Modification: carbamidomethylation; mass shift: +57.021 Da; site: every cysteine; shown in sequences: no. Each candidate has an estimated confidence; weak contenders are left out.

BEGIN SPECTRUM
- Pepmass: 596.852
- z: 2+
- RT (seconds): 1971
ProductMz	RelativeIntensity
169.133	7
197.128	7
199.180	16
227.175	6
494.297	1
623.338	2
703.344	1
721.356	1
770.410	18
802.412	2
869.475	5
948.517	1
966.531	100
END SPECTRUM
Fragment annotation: y4 = 494.30, y5 +E = 623.34, y6 +F = 770.41, y7 +V = 869.48, y8 +P = 966.53, b2 +LI = 227.18, y8-H2O = 948.52, a2 = 199.18, int(PV-CO) = 169.13, int(PV) = 197.13, int(PVFEFT) = 721.36
Sequence: LIPVFEFTVK 0.99
Molecular formula: C60H93N11O14
Share of listed intensity explained: 98%
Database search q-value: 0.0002
Order not shown by the fragments: F7-K10

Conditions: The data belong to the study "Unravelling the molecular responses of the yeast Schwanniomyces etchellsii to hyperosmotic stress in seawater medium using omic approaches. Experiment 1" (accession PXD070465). Conditions of this sample: organism: Schwanniomyces etchellsii; strain: CECT 11406; material: yeast cells. Digestion of the proteins employed trypsin. MS/MS acquired on TripleTOF 6600+.